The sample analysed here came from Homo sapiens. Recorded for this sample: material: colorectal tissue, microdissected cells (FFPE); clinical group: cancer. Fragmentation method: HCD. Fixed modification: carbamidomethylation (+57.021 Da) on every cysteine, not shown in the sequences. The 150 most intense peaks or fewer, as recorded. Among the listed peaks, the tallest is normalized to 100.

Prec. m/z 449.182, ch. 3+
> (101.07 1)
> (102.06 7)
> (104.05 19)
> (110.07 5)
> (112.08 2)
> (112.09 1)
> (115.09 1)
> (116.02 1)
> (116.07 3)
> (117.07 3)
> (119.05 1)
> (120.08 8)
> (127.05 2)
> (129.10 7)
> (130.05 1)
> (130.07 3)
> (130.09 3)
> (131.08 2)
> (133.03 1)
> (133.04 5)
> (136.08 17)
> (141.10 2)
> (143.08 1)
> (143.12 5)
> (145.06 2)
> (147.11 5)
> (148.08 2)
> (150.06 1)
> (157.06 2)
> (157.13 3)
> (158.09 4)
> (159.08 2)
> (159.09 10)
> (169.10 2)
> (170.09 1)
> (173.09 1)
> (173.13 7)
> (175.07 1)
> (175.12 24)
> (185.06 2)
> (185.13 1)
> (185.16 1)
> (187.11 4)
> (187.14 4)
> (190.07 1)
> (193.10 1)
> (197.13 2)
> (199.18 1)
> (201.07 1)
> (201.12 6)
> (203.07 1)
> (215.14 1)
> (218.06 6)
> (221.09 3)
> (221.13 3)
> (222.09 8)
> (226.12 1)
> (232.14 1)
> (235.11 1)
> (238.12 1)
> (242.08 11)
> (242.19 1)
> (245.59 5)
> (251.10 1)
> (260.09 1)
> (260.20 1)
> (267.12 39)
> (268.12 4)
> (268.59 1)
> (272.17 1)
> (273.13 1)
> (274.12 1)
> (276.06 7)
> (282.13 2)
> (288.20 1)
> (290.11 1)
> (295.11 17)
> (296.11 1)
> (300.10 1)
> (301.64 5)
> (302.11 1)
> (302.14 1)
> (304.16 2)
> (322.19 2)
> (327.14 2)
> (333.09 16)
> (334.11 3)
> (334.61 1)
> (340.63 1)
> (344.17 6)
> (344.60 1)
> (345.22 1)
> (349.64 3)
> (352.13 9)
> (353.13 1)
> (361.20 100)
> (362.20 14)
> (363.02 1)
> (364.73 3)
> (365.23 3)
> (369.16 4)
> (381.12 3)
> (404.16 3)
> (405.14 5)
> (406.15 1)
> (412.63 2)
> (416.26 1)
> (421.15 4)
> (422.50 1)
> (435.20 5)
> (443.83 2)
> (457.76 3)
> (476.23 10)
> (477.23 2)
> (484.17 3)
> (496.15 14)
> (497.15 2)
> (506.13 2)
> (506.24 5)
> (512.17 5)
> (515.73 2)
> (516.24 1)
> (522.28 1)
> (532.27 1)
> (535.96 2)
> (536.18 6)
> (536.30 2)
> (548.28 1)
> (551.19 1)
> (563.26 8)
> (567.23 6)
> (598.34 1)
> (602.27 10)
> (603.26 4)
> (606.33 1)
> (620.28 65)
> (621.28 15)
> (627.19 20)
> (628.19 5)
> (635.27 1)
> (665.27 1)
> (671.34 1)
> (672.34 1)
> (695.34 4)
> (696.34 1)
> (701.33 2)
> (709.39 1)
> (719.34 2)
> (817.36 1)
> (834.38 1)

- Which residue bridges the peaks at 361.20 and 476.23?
  The peaks are 115.03 apart, matching aspartate (D) with residue mass 115.03.

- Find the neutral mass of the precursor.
  Neutral mass = 3 × (m/z − 1.00728) = 1344.524 Da.

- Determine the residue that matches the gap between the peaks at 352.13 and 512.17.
  That is a gap of 160.04, so it matches cysteine (C) with carbamidomethylation (residue mass 160.03).

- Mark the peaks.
  175.12  y1+
361.20  y2+
476.23  y3+
563.26  y4+
282.13  y4++
620.28  y5+
719.34  y6+
834.38  y7+
295.11  b2+
352.13  b3+
512.17  b4+
627.19  b5+
158.09  y1-NH3+
344.17  y2-NH3+
273.13  y4-H2O++
602.27  y5-H2O+
301.64  y5-H2O++
701.33  y6-H2O+
267.12  a2+
484.17  a4+
117.07  internal GS-CO
127.05  internal GS-H2O
145.06  internal GS
175.07  internal SD-CO
185.06  internal SD-H2O
190.07  internal GC-CO
193.10  internal YG-CO
203.07  internal SD
218.06  internal GC
221.09  internal YG
242.08  internal GSD-H2O
260.09  internal GSD
274.12  internal DW-CO
276.06  internal CD
302.11  internal DW
333.09  internal GCD
381.12  internal YGC
496.15  internal YGCD
104.05  M immonium
112.09  R-NH3 immonium
133.04  C(cam) immonium
136.08  Y immonium
159.09  W immonium
268.12  a2+ isotope
296.11  b2+ isotope
353.13  b3+ isotope
362.20  y2+ isotope
477.23  y3+ isotope
497.15  internal YGCD isotope
621.28  y5+ isotope
628.19  b5+ isotope

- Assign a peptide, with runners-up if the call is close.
  MYGCDVGSDWR
Chance of being right: 99%
Competing matches: n/a

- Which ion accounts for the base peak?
  Peak at m/z 361.20, assigned y2+: the last 2 residues (WR), charge 1+.

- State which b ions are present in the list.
  b2, b3, b4 and b5.

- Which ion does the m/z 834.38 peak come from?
  m/z 834.38, ion y7+, the last 7 residues (DVGSDWR), charge 1+.